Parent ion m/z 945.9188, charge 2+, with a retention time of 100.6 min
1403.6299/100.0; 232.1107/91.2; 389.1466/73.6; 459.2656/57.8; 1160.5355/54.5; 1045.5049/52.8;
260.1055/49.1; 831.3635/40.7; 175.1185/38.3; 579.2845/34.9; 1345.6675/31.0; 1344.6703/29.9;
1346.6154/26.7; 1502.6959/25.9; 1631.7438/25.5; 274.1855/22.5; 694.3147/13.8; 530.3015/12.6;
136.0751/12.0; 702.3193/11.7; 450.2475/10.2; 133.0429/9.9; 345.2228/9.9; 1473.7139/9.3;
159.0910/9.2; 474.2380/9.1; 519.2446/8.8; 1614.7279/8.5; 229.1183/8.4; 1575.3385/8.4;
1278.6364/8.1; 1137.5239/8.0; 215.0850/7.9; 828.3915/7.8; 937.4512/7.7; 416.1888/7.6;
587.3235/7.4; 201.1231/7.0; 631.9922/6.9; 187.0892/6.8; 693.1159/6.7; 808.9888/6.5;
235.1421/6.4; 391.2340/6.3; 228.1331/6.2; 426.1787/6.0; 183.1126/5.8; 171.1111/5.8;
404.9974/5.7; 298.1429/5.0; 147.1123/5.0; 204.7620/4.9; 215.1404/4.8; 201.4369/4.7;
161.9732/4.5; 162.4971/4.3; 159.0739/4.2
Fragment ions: 175.1185 = y1 | 450.2475 = y3 | 579.2845 = y4 | 694.3147 = y5 | 831.3635 = y6 | 1045.5049 = y8 | 1160.5355 = y9 | 1346.6154 = y10 | 1403.6299 = y11 | 702.3193 = y11^2 | 1502.6959 = y12 | 1631.7438 = y13 | 260.1055 = b2 | 389.1466 = b3 | 1614.7279 = y13-NH3 | 133.0429 = a1 | 232.1107 = a2 | 201.1231 = int VE-CO | 215.1404 = int TL | 229.1183 = int VE | 159.0910 = imm W
Peptide candidates: {"C(cam)VEVGWDTLHDEFQR": "high, 90%"}
Mods: carbamidomethylation on C1
Elemental formula: C82H119N23O27S
Monoisotopic mass: 1889.8366 Da
Backbone bonds with an ion: 11 of 14
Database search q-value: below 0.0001
Protein match: Dynamin-like GTPase OPA1, mitochondrial (MEDL_40727, A0A8S3TBF0)
Position in protein: 421-435
Protein's organism: Mytilus edulis
Observed mass: 1889.823 Da
Residues whose order the peaks leave open: C1-V2, T8-L9, F13-Q14

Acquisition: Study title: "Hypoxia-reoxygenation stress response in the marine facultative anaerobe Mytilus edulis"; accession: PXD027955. Derived from Mytilus edulis. Sample details: material: digestive gland mitochondria; extract: phosphoprotein enrichment; treatment: hypoxia-reoxygenation (10 min anoxia, 15 min reoxygenation). The peptides result from digestion with trypsin. Tandem mass spectra were obtained on Q Exactive.